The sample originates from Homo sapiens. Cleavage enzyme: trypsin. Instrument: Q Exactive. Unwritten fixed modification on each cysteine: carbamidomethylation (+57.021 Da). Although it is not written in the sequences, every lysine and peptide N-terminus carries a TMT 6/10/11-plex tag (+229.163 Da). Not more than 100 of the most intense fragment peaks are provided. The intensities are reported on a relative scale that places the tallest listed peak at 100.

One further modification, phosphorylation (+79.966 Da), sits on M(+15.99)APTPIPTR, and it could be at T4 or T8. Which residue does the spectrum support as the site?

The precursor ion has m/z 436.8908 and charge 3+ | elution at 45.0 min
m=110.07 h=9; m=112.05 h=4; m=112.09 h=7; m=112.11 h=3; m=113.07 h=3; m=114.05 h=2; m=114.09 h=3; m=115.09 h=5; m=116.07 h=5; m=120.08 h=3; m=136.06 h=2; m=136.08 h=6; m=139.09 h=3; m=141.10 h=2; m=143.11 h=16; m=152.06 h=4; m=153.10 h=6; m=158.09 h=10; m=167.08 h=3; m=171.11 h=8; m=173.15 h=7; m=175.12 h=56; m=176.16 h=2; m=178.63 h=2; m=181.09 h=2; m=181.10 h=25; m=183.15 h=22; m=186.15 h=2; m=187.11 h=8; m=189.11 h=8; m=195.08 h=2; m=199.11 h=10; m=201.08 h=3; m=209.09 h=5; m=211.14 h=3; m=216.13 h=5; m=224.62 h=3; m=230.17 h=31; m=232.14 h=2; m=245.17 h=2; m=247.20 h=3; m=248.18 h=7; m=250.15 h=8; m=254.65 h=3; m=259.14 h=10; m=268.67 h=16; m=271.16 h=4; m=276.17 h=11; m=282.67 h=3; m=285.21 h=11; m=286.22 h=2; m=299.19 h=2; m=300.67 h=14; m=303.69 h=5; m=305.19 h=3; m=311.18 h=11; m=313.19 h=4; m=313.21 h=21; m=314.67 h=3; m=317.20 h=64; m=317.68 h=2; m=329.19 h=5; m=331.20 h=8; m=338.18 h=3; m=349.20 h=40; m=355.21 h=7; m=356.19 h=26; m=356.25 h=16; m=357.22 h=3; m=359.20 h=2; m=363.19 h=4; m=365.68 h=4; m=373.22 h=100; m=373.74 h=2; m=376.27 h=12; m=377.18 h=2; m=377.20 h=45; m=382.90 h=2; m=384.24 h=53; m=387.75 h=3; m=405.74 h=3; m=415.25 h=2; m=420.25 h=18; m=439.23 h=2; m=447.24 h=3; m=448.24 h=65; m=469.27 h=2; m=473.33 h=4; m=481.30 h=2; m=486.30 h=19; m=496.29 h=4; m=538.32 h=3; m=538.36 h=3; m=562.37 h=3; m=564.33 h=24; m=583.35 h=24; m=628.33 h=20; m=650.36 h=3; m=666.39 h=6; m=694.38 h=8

Position of the modification: T4. Written out: M(+15.99)APT(+79.97)PIPTR. On the basis of y3 at 373.22, y4 at 486.30 and y5 at 583.35, the site that fits is T4, not T8.

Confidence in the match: 0.99
Peak identities:
- 112.09: immonium R-NH3
- 158.09: y1-NH3
- 171.11: internal PT-CO
- 175.12: y1
- 181.10: internal PT-H2O
- 183.15: internal PI-CO
- 187.11: y3²⁺
- 199.11: internal PT
- 211.14: internal PI
- 230.17: tag ion
- 259.14: y2-NH3
- 276.17: y2
- 355.21: y3-H2O
- 356.19: y3-NH3
- 373.22: y3
- 377.20: b1
- 384.24: b2-CH4SO
- 420.25: a2
- 448.24: b2
- 469.27: y4-NH3
- 481.30: b3-CH4SO
- 486.30: y4
- 583.35: y5
- 628.33: b4-H3PO4
- 666.39: y6-H3PO4